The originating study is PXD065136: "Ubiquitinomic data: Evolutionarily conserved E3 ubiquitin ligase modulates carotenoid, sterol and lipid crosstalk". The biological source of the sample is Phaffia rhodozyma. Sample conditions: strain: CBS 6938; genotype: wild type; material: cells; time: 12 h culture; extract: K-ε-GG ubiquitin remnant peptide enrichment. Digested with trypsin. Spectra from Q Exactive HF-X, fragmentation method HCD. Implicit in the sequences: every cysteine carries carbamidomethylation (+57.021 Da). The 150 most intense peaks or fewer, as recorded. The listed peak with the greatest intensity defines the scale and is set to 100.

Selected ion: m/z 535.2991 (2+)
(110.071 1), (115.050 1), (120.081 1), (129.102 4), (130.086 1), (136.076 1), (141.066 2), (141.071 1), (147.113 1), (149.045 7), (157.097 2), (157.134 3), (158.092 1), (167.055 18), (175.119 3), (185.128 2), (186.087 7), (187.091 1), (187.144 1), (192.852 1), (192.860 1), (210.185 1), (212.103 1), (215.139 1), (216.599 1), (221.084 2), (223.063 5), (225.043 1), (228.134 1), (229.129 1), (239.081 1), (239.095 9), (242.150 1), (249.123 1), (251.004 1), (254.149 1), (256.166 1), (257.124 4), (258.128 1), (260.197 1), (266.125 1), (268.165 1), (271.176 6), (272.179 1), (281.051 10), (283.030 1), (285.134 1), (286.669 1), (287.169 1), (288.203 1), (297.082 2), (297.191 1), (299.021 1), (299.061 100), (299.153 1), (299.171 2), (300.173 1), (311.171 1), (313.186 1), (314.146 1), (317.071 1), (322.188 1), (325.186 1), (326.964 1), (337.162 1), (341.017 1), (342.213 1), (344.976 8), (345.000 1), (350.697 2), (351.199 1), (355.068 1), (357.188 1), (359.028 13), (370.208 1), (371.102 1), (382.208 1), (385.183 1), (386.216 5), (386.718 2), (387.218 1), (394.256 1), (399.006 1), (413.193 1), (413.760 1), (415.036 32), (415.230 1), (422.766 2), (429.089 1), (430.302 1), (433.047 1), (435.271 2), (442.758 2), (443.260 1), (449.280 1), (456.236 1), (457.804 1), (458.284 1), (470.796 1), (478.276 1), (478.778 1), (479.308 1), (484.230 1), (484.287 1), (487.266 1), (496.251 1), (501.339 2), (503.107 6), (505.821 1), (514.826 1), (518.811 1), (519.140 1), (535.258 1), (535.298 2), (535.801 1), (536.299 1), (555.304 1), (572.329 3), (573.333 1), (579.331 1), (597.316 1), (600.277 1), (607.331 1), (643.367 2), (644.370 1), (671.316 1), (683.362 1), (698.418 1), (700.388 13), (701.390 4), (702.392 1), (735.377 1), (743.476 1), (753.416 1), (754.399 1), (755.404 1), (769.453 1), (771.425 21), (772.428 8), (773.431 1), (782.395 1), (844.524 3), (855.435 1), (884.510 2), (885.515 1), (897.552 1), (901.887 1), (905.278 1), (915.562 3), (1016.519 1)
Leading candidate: GGAIAGAHFIR
Posterior probability: 99%
Explained intensity: 28%
Cleavages seen: 9 of 10
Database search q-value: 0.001
Observed mass: 1068.584 Da
Matched peaks: {"110.071": "imm H", "115.050": "b2", "120.081": "imm F", "158.092": "a3", "175.119": "y1", "186.087": "b3", "187.091": "b3 iso1", "242.150": "int(GAI)", "256.166": "int(AIA)", "266.125": "int(GAH)", "271.176": "y2-NH3", "272.179": "y2-NH3 iso1", "288.203": "y2", "299.171": "b4", "300.173": "b4 iso1", "313.186": "int(GAIA)", "322.188": "y5++", "337.162": "int(AGAH)", "342.213": "a5", "350.697": "y6++", "351.199": "y6++ iso1", "370.208": "b5", "386.216": "y7++", "386.718": "y7++ iso1", "387.218": "y7++ iso2", "413.193": "int(GAHF)", "435.271": "y3", "442.758": "y8++", "443.260": "y8++ iso1", "478.276": "y9++", "478.778": "y9++ iso1", "535.298": "precursor++", "535.801": "precursor++ iso1", "536.299": "precursor++ iso2", "555.304": "y4-NH3", "572.329": "y4", "573.333": "y4 iso1", "643.367": "y5", "644.370": "y5 iso1", "683.362": "y6-NH3", "700.388": "y6", "701.390": "y6 iso1", "702.392": "y6 iso2", "754.399": "y7-NH3", "755.404": "y7-NH3 iso1", "771.425": "y7", "772.428": "y7 iso1", "773.431": "y7 iso2", "782.395": "b9", "884.510": "y8", "885.515": "y8 iso1"}